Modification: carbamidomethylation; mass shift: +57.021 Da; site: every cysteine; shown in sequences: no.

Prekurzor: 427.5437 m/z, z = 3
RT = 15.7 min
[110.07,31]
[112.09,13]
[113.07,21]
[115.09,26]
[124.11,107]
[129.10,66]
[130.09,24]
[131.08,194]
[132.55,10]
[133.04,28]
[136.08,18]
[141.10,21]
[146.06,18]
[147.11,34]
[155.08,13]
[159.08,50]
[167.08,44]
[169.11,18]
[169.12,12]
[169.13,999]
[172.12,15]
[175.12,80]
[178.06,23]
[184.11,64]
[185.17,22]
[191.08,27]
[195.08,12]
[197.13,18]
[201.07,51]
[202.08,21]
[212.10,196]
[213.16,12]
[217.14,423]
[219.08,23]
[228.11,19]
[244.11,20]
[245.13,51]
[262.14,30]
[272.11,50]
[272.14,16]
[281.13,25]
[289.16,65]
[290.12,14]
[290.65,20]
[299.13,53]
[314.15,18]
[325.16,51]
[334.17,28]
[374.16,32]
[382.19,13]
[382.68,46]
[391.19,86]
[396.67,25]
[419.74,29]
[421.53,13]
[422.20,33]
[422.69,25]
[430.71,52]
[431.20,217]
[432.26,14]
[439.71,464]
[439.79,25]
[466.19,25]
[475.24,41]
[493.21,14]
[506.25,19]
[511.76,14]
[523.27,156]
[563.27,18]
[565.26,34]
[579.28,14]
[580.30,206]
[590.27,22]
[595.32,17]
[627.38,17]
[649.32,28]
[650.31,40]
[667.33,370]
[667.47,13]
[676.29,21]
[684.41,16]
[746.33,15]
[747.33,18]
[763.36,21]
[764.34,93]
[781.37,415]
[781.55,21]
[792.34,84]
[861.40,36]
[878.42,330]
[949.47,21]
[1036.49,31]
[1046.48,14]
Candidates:
  LMSAPNSGPHNR - 99%
Molecular formula: C52H85N19O17S
Monoisotopic mass: 1279.6092 Da
Mass error: +0.1 ppm
Explained intensity: 67%
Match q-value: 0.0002
From protein: N-acetylmuramoyl-L-alanine amidase (PGLYRP2, Q96PD5)
Residues: 54-65
Protein's organism: Homo sapiens
Residues whose order the peaks leave open: L1-M2, P9-H10
Labelled peaks:
  439.71 y8^2
  217.14 a2
  781.37 y7
  667.33 y6
  878.42 y8
  431.20 y8-17^2
  580.30 y5
  212.10 int. PN
  131.08 int. SA-28
  523.27 y4
  764.34 y7-17
  391.19 y7^2
  175.12 y1
  289.16 y2
  184.11 int. PN-28
  299.13 int. PNS
  430.71 y8-18^2
  201.07 int. MS-18
  245.13 b2
  325.16 y6-18^2
  159.08 int. SA
  272.11 int. MSA-18
  382.68 y7-17^2
  475.24 y9^2
  650.31 y6-17
  861.40 y8-17
  1036.49 y10
  110.07 immonium H
  262.14 y4^2
  334.17 y6^2
  649.32 y6-18
  191.08 int. MS-28
  281.13 int. PNS-18
  219.08 int. MS
  590.27 int. PNSGPH
  202.08 int. NS
  949.47 y9
  763.36 y7-18
  290.65 y5^2
  506.25 y4-17
  563.27 y5-17
  314.15 b3-18
  272.14 y2-17
  290.12 int. MSA
  382.19 y7-18^2
  112.09 immonium R-17
  155.08 int. GP

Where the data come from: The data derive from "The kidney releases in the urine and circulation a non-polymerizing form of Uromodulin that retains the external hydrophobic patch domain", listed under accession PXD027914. Organism of origin: Homo sapiens. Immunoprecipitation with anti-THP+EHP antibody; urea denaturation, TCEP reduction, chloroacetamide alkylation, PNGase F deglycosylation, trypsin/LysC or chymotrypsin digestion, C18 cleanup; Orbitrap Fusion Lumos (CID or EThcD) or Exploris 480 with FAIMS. Experimental condition: material: urine; method: Orbitrap Exploris 480, FAIMS 3 compensation voltages, 180 min gradient. The enzyme used for digestion was trypsin. Note that fragmentation was by HCD.